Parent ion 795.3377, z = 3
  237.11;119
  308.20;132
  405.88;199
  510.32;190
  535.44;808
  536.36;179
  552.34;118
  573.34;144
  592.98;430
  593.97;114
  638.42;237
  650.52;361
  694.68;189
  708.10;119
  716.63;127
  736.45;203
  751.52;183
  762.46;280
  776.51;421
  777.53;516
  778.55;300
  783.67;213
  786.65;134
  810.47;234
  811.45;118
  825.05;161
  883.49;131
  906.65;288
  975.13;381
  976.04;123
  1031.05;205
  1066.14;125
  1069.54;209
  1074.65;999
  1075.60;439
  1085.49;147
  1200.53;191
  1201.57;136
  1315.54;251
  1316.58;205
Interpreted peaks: 237.11 (b2), 308.20 (b3), 405.88 (y7++), 510.32 (y4), 535.44 (y10++), 573.34 (b5), 592.98 (y11++), 638.42 (y5), 650.52 (y12++), 708.10 (y13++), 716.63 (y19+++), 736.45 (b6), 751.52 (y14++), 762.46 (y20+++), 810.47 (y7), 811.45 (y7 13C), 825.05 (y15++), 883.49 (b7), 906.65 (y16++), 975.13 (y17++), 1069.54 (y10), 1074.65 (y19++), 1085.49 (b9), 1200.53 (b10), 1201.57 (b10 13C), 1315.54 (b11), 1316.58 (b11 13C)
Possible peptides:
* VHAQHYFSDDN(deam)GSDGDKTYAR (0.98)
Monoisotopic mass: 2383.0101 Da
Mass error: -7.9 ppm
Precursor neutral mass: 2382.991 Da

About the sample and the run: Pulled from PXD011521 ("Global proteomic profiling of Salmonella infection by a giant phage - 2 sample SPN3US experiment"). Cells pelleted and boiled in SDS buffer; SDS-PAGE with six gel slices per lane; TCEP reduction, iodoacetamide alkylation, trypsin digestion; label-free HPLC-ESI-MS/MS on an LTQ Orbitrap Velos Pro. The proteins were cleaved with trypsin. The instrument was LTQ Orbitrap Velos. The fragment scans are low resolution (about ±0.5 m/z).